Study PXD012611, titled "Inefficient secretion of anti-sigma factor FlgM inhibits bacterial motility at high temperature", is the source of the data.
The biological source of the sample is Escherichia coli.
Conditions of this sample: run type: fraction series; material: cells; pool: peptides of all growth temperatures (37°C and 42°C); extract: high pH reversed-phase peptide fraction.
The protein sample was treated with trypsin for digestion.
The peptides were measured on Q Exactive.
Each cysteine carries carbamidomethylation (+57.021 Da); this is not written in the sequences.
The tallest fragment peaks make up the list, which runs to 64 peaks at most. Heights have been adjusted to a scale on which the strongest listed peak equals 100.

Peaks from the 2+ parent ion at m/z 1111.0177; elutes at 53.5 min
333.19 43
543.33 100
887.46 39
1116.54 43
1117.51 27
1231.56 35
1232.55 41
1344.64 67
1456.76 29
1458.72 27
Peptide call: FDGNACVLLN[+0.9840]NN[+0.9840]SEQPIGTR (45%) / FDGNACVLLNN[+0.9840]N[+0.9840]SEQPIGTR (35%) / FDGNACVLLN[+0.9840]N[+0.9840]NSEQPIGTR (10%)
These differ only in where the modification sits.
From protein: Large ribosomal subunit protein uL14 (rplN, P0ADY5); Protein positions: 79-98
Peaks accounted for for the first candidate: 333.19 y3 | 543.33 y5 | 887.46 y8 | 1116.54 y10 | 1231.56 y11 | 1344.64 y12